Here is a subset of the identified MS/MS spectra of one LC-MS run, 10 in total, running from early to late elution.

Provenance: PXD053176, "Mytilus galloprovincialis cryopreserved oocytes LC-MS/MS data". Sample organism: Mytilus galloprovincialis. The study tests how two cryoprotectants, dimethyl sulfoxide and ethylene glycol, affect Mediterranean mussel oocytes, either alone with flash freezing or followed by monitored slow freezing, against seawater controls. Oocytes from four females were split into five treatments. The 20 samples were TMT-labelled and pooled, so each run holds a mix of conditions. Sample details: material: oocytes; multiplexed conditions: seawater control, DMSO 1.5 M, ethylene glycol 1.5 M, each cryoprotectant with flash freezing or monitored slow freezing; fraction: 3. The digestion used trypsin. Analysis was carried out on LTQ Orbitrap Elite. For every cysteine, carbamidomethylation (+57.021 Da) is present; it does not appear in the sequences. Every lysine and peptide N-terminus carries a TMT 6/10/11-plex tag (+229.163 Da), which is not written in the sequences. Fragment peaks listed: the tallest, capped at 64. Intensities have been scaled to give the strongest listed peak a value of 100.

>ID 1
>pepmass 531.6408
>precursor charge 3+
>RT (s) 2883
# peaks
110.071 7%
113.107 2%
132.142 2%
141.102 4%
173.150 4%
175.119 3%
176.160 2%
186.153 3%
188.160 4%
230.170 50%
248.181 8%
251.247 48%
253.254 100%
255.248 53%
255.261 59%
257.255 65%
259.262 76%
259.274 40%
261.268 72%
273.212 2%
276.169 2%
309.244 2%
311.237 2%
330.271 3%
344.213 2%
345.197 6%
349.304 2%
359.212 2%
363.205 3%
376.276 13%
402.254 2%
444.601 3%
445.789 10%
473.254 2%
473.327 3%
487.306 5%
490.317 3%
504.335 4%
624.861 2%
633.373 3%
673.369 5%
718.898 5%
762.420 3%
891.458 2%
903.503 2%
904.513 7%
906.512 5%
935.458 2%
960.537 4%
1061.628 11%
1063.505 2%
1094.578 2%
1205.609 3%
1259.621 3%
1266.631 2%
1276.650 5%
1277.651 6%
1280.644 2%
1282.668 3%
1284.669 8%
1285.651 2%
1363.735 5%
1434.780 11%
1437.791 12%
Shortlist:
* DKEEEQK (0.90)
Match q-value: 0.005
Fragment matches:
| m/z | ion |
|---|---|
| 230.170 | whole tag |
| 345.197 | b1 |
| 376.276 | y1 |
| 487.306 | y2-17 |
| 504.335 | y2 |
| 624.861 | y6^2 |
| 633.373 | y3 |
| 762.420 | y4 |
| 891.458 | y5 |
| 960.537 | b4 |

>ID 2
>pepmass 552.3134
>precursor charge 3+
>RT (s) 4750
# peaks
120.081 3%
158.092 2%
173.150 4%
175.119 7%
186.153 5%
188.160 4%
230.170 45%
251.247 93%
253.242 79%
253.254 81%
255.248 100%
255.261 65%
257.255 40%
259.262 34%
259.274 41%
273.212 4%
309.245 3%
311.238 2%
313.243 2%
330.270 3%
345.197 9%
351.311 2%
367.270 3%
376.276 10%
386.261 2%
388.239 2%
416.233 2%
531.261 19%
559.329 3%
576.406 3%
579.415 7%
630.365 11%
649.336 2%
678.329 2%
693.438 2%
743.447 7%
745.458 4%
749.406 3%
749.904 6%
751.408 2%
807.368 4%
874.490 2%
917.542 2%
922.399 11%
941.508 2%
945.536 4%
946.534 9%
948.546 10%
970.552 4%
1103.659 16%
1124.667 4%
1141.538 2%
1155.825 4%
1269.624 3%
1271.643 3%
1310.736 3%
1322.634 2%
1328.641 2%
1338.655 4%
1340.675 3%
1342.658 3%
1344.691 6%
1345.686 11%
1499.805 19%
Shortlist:
* DADFEDKK (0.90)
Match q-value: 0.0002
Fragment matches:
| m/z | ion |
|---|---|
| 120.081 | immonium F |
| 230.170 | whole tag |
| 345.197 | b1 |
| 367.270 | y2^2 |
| 376.276 | y1 |
| 388.239 | a2 |
| 416.233 | b2 |
| 531.261 | b3 |
| 678.329 | b4 |
| 807.368 | b5 |
| 922.399 | b6 |
| 1124.667 | y5 |
| 1310.736 | y7 |

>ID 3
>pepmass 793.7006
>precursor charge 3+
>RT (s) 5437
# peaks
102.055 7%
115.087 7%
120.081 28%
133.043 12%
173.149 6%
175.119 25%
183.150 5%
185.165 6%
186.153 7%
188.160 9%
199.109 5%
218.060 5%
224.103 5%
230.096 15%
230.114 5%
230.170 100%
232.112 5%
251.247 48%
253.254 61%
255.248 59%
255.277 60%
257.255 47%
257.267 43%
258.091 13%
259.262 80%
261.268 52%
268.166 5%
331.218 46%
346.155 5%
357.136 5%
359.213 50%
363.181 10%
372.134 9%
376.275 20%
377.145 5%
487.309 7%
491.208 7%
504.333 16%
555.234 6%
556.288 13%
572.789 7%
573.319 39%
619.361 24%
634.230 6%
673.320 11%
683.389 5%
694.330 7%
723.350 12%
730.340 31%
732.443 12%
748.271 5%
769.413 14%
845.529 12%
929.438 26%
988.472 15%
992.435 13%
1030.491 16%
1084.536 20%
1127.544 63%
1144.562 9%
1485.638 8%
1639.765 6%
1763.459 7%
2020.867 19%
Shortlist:
* EPCGGFDNEPTCGRPLGMR (0.90)
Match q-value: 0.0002
Fragment matches:
| m/z | ion |
|---|---|
| 102.055 | immonium E |
| 120.081 | immonium F |
| 133.043 | immonium C(cam) |
| 175.119 | y1 |
| 230.170 | whole tag |
| 268.166 | internal PLG |
| 331.218 | a1 |
| 346.155 | y3-17 |
| 359.213 | b1 |
| 363.181 | y3 |
| 372.134 | internal PCGG |
| 377.145 | internal FDN |
| 556.288 | y5-17 |
| 572.789 | y10^2 |
| 573.319 | y5 |
| 634.230 | internal PCGGFD |
| 673.320 | b4 |
| 694.330 | y12^2 |
| 730.340 | b5 |
| 769.413 | y7-17 |
| 929.438 | y8-17 |
| 992.435 | b7 |
| 1030.491 | y9-17 |
| 1127.544 | y10-17 |
| 1144.562 | y10 |
| 2020.867 | y18 |

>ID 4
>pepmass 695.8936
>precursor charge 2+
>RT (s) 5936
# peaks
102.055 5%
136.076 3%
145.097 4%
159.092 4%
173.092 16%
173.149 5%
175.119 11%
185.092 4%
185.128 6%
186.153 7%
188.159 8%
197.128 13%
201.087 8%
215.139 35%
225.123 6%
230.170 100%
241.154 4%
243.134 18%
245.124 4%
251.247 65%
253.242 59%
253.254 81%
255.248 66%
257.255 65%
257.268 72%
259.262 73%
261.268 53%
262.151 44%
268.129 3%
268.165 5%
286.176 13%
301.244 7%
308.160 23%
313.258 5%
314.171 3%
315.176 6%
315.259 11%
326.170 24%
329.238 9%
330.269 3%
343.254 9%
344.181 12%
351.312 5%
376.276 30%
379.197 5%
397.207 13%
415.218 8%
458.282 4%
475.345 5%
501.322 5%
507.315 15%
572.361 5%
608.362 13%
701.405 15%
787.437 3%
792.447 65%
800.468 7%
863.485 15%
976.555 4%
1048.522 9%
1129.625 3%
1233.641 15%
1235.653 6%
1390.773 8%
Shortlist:
* IASAEVTLDSR (0.90)
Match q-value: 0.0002
Fragment matches:
| m/z | ion |
|---|---|
| 102.055 | immonium E |
| 175.119 | y1 |
| 230.170 | whole tag |
| 245.124 | y2-17 |
| 262.151 | y2 |
| 315.259 | a1 |
| 343.254 | b1 |
| 501.322 | b3 |
| 572.361 | b4 |
| 701.405 | b5 |
| 800.468 | b6 |
| 1048.522 | y10 |
| 1129.625 | b9 |
| 1390.773 | p |

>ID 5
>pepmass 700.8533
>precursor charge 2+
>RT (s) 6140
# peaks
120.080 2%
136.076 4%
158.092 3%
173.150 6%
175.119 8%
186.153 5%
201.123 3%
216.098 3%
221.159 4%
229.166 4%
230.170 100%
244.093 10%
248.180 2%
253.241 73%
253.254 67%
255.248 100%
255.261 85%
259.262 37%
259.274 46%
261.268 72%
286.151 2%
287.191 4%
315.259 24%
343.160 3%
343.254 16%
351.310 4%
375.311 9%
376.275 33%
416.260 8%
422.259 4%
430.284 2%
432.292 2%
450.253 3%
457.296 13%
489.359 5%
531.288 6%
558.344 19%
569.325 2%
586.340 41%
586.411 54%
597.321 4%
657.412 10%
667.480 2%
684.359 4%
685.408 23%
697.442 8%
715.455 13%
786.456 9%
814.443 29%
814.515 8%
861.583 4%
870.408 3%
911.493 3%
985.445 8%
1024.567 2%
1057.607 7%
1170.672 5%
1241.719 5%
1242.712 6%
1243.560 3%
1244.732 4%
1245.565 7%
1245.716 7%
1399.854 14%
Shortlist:
* GYFSADDLQR (0.90)
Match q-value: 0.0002
Fragment matches:
| m/z | ion |
|---|---|
| 120.080 | immonium F |
| 136.076 | immonium Y |
| 158.092 | y1-17 |
| 175.119 | y1 |
| 230.170 | whole tag |
| 286.151 | y2-17 |
| 287.191 | b1 |
| 416.260 | y3 |
| 422.259 | a2 |
| 450.253 | b2 |
| 531.288 | y4 |
| 569.325 | a3 |
| 597.321 | b3 |
| 684.359 | b4 |
| 870.408 | b6 |
| 985.445 | b7 |
Probably mixed in: INEVEPIK (2+, m/z 700.43): y1 376.275, b2 457.296, y2 489.359, b3 586.340, y3 586.411, b4 685.408, y4 715.455, b5 814.443, y7 1057.607

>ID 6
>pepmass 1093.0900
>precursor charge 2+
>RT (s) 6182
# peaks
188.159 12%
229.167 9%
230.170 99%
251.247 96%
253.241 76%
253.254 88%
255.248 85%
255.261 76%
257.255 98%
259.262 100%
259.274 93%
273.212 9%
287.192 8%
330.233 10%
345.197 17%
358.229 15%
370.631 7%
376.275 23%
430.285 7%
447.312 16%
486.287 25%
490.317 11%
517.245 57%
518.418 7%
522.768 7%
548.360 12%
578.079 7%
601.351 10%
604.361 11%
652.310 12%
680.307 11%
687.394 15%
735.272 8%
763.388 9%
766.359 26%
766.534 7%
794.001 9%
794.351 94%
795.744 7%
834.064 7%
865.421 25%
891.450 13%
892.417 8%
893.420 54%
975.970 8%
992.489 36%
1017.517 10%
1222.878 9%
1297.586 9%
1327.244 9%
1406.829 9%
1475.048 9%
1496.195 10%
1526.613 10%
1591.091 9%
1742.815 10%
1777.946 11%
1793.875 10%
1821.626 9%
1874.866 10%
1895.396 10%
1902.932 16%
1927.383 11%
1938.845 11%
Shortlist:
* GAQYGGQYQDQVLTAK (0.90)
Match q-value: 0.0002
Fragment matches:
| m/z | ion |
|---|---|
| 230.170 | whole tag |
| 287.192 | b1 |
| 330.233 | a2 |
| 358.229 | b2 |
| 376.275 | y1 |
| 430.285 | y2-17 |
| 447.312 | y2 |
| 486.287 | b3 |
| 548.360 | y3 |
| 763.388 | b6 |
| 891.450 | b7 |

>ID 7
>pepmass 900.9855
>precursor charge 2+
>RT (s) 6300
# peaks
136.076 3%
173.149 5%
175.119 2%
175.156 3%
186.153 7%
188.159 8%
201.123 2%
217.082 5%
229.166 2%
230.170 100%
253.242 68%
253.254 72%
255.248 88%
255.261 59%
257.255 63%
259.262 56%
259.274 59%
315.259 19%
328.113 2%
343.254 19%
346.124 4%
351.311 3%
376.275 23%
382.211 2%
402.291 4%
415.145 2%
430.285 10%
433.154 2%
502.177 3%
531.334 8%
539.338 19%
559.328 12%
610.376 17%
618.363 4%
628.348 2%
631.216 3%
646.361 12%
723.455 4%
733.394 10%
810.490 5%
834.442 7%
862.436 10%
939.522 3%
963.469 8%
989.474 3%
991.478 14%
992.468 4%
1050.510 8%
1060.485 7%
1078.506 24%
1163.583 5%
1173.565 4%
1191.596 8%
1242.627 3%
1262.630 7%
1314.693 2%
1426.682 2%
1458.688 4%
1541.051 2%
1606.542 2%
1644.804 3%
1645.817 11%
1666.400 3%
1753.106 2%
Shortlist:
* LSESSEESLAYK (0.99)
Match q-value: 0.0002
Fragment matches:
| m/z | ion |
|---|---|
| 136.076 | immonium Y |
| 230.170 | whole tag |
| 315.259 | a1 |
| 328.113 | internal SEE-18 |
| 343.254 | b1 |
| 346.124 | internal SEE |
| 376.275 | y1 |
| 402.291 | a2 |
| 430.285 | b2 |
| 433.154 | internal ESSE |
| 531.334 | a3 |
| 539.338 | y2 |
| 559.328 | b3 |
| 610.376 | y3 |
| 618.363 | a4 |
| 628.348 | b4-18 |
| 646.361 | b4 |
| 723.455 | y4 |
| 733.394 | b5 |
| 810.490 | y5 |
| 834.442 | a6 |
| 862.436 | b6 |
| 991.478 | b7 |
| 1050.510 | a8 |
| 1078.506 | b8 |
| 1191.596 | b9 |
| 1262.630 | b10 |

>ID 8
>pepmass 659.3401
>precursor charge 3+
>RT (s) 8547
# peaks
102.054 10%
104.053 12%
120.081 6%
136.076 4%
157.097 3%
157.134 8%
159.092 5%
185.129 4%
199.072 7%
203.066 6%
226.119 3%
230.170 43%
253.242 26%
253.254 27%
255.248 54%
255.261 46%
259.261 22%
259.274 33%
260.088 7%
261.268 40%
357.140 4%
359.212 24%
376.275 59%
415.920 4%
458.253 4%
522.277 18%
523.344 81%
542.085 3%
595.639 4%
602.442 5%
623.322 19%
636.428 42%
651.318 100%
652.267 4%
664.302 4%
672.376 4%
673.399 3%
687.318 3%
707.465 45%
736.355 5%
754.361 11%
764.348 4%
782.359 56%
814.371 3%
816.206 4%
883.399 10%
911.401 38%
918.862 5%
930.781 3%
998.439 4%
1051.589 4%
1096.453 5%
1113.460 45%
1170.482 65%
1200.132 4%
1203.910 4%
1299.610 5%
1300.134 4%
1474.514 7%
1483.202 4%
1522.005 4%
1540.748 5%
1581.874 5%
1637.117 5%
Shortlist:
* EYEMESDGVALFK (0.99)
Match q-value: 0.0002
Fragment matches:
| m/z | ion |
|---|---|
| 102.054 | immonium E |
| 104.053 | immonium M |
| 120.081 | immonium F |
| 136.076 | immonium Y |
| 157.097 | internal GV |
| 157.134 | internal AL-28 |
| 185.129 | internal AL |
| 203.066 | internal SD |
| 230.170 | whole tag |
| 260.088 | internal SDG |
| 359.212 | b1 |
| 376.275 | y1 |
| 522.277 | b2 |
| 523.344 | y2 |
| 623.322 | a3 |
| 636.428 | y3 |
| 651.318 | b3 |
| 707.465 | y4 |
| 754.361 | a4 |
| 764.348 | b4-18 |
| 782.359 | b4 |
| 911.401 | b5 |
| 998.439 | b6 |
| 1113.460 | b7 |
| 1170.482 | b8 |

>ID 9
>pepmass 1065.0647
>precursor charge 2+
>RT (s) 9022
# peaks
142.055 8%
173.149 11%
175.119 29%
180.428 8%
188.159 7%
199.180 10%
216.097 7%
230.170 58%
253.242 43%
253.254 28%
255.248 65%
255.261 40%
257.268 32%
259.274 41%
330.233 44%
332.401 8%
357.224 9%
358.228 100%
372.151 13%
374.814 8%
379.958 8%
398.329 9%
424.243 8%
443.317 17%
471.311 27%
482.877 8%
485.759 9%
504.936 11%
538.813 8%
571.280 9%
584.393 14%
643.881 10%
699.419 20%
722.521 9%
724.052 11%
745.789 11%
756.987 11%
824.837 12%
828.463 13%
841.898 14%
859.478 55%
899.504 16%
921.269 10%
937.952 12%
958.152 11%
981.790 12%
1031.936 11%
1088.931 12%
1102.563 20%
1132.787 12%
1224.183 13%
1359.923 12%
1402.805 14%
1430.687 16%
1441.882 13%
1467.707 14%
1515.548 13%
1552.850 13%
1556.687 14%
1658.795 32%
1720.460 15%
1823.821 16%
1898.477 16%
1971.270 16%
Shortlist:
* QILDEAQAGDQIGCLLR (0.99)
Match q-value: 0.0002
Fragment matches:
| m/z | ion |
|---|---|
| 175.119 | y1 |
| 230.170 | whole tag |
| 330.233 | a1 |
| 358.228 | b1 |
| 372.151 | internal QAGD |
| 443.317 | a2 |
| 471.311 | b2 |
| 584.393 | b3 |
| 699.419 | b4 |
| 828.463 | b5 |
| 859.478 | y7 |
| 899.504 | b6 |
| 1102.563 | y10 |
| 1430.687 | y13 |
| 1658.795 | y15 |

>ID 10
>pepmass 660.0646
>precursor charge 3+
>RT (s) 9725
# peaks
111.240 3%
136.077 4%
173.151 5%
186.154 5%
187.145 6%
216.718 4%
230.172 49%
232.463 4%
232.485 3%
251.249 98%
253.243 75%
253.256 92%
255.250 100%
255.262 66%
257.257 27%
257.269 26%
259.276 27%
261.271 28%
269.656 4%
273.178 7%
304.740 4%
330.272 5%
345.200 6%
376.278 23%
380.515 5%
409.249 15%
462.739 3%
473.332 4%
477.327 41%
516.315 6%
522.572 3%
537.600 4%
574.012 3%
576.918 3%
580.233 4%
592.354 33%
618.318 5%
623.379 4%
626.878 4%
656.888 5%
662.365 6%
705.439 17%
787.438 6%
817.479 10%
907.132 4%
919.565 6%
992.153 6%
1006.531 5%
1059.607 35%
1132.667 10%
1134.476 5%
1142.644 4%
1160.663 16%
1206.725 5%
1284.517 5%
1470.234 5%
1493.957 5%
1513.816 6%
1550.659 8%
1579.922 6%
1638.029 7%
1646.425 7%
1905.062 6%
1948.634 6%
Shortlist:
* DKDLETIIDTK (0.90)
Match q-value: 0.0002
Fragment matches:
| m/z | ion |
|---|---|
| 230.172 | whole tag |
| 345.200 | b1 |
| 376.278 | y1 |
| 409.249 | b3^2 |
| 477.327 | y2 |
| 592.354 | y3 |
| 705.439 | y4 |
| 817.479 | b3 |
| 919.565 | y6 |
| 1059.607 | b5 |
| 1132.667 | a6 |
| 1142.644 | b6-18 |
| 1160.663 | b6 |